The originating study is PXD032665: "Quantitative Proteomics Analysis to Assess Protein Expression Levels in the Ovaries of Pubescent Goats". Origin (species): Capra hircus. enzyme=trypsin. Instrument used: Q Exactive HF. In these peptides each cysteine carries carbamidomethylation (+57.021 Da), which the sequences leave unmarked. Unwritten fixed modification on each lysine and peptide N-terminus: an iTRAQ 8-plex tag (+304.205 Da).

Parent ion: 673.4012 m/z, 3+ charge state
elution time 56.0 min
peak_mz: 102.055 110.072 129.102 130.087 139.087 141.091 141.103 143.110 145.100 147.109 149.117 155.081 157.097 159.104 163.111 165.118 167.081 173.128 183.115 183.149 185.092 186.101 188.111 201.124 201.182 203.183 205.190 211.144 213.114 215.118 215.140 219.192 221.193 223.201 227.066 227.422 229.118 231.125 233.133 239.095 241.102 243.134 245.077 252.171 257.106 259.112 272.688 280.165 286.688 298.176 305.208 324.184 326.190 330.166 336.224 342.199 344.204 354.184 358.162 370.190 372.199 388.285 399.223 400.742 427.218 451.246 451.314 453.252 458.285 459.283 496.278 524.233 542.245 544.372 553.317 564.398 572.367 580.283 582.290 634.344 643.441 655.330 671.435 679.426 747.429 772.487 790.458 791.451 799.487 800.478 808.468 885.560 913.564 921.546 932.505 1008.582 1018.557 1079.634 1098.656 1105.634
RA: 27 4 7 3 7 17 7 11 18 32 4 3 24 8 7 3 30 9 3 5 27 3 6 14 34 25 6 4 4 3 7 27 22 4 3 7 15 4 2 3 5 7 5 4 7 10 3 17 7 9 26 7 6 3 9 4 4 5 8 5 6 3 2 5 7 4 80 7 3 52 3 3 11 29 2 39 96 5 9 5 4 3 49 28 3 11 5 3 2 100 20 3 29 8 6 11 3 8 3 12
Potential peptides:
#1 PGIVELPSLEDLK, 99%
Mods: only the fixed ones; Chemical formula: C78[13C]14H156N20[15N]2O27; Share of listed intensity explained: 64%; Neutral mass: 2017.182 Da; Order taken from the database: P1-G2
Matched peaks: 451.314 y1, 564.398 y2, 679.426 y3, 808.468 y4, 921.546 y5, 1008.582 y6, 1105.634 y7, 553.317 y7++, 459.283 b2, 572.367 b3, 671.435 b4, 800.478 b5, 913.564 b6, 790.458 y4-H2O, 496.278 y6-NH3++, 1079.634 b8-H2O, 544.372 a3, 643.441 a4, 772.487 a5, 885.560 a6, 157.097 internal PS-CO, 167.081 internal PS-H2O, 173.128 internal SL-CO, 183.149 internal LP-CO, 185.092 internal PS, 201.124 internal SL, 211.144 internal LP, 215.140 internal EL-CO, 227.066 internal ED-H2O, 229.118 internal VE, 243.134 internal EL, 245.077 internal ED, 280.165 internal LPS-H2O, 298.176 internal LPS, 330.166 internal SLE, 342.199 internal IVE, 399.223 internal GIVE, 427.218 internal ELPS, 542.245 internal PSLED, 655.330 internal PSLEDL, 102.055 E immonium